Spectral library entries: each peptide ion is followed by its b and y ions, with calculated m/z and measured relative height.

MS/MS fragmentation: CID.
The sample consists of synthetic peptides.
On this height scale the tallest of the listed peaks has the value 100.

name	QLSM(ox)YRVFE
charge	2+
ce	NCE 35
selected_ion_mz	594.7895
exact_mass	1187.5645
242.1499:16 = b2,295.1288:100 = y2,329.1819:2 = b3,394.1973:16 = y3,430.7022:14 = y6 2+,447.7287:8 = b7 2+,
474.2182:53 = y7 2+,476.2173:6 = b4,521.2629:78 = b8 2+,530.7603:14 = y8 2+,550.2984:55 = y4,639.2807:2 = b5,
713.3617:53 = y5,795.3818:8 = b6,860.3971:16 = y6,894.4502:29 = b7,947.4291:80 = y7,1041.5186:8 = b8,
1060.5132:4 = y8

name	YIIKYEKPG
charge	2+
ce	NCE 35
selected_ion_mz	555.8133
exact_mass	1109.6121
173.0921:48 = y2,277.1547:74 = b2,301.1870:16 = y3,361.1976:12 = y6 2+,390.2387:22 = b3,417.7396:83 = y7 2+,
430.2296:12 = y4,469.7709:2 = b7 2+,474.2816:21 = y8 2+,518.3337:36 = b4,593.2930:100 = y5,681.3970:23 = b5,
721.3879:81 = y6,810.4396:47 = b6,834.4720:98 = y7,938.5346:82 = b7,947.5560:2 = y8

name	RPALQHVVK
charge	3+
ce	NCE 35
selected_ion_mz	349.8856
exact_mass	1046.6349
147.1128:29 = y1,219.6448:3 = b4 2+,241.6579:41 = y4 2+,246.1812:20 = y2,254.1611:16 = b2,283.6741:16 = b5 2+,
305.6872:6 = y5 2+,325.1983:49 = b3,345.2496:26 = y3,352.2036:7 = b6 2+,362.2292:1 = y6 2+,397.7478:7 = y7 2+,
401.7378:100 = b7 2+,438.2823:60 = b4,446.2742:16 = y8 2+,451.2720:64 = b8 2+,482.3085:73 = y4,566.3409:43 = b5,
610.3671:14 = y5,703.3998:10 = b6

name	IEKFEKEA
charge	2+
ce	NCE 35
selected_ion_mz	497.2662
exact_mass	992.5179
219.0975:4 = y2,243.1339:27 = b2,259.6523:2 = b4 2+,347.1925:12 = y3,371.2289:9 = b3,376.2029:59 = y6 2+,
388.2211:7 = b6 2+,440.7242:28 = y7 2+,452.7424:100 = b7 2+,476.2351:16 = y4,518.2973:12 = b4,623.3035:55 = y5,
647.3399:15 = b5,751.3985:89 = y6,775.4349:27 = b6,880.4411:14 = y7,904.4775:1 = b7

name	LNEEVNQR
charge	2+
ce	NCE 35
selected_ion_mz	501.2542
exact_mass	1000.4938
175.1190:7 = y1,228.1343:34 = b2,303.1775:10 = y2,357.1768:17 = b3,387.6907:3 = y6 2+,417.2205:68 = y3,
444.7121:22 = y7 2+,486.2195:24 = b4,516.2889:57 = y4,585.2878:12 = b5,645.3315:45 = y5,699.3308:4 = b6,
774.3741:100 = y6,827.3893:3 = b7,888.4170:12 = y7